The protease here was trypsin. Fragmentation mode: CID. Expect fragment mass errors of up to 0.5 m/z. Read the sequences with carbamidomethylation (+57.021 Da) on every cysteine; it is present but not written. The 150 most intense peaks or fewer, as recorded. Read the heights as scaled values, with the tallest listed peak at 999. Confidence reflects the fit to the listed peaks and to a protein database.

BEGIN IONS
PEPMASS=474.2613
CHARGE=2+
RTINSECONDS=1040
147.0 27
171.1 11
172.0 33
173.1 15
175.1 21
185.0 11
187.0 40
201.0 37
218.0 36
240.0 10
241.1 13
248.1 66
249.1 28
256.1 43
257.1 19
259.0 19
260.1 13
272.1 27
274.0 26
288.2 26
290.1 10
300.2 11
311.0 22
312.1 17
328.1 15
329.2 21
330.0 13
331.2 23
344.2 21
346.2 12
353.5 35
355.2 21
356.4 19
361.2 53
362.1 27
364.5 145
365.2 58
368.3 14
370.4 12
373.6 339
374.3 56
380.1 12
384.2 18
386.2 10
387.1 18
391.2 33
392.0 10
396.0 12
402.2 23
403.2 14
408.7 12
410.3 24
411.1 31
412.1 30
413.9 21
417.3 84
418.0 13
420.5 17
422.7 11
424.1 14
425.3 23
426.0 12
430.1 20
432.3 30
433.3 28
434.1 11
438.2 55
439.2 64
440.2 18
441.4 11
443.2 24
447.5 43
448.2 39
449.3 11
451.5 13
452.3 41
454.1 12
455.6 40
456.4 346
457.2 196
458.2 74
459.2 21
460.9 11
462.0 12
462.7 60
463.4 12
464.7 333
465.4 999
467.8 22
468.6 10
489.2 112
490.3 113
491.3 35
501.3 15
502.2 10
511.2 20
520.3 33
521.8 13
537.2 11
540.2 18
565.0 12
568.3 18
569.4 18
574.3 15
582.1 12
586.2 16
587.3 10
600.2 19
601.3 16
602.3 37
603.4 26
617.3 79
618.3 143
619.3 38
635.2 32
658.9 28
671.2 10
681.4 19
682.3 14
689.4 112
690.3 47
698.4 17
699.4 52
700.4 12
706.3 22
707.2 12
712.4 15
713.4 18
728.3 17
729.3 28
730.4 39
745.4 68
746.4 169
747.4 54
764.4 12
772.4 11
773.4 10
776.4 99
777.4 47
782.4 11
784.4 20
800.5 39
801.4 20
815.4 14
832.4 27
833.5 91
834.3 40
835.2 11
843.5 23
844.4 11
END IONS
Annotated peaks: 147.0 = y1 | 172.0 = b2 | 218.0 = y2 | 329.2 = b4-NH3 | 331.2 = y3 | 402.2 = y4 | 417.3 = y9 2+ | 465.4 = prec-H2O 2+ | 602.3 = y6 | 617.3 = b7 | 689.4 = y7 | 690.3 = y7 isotope | 730.4 = b8 | 776.4 = y8 | 777.4 = y8 isotope | 833.5 = y9 | 834.3 = y9 isotope
Putative peptide: NGSSTVAIAK
Est. probability: 99%
Modifications: none; Formula: C39H70N12O15; Cleavages seen: 8 of 9; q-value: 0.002; Precursor neutral mass: 946.508 Da; Order taken from the database: T5-V6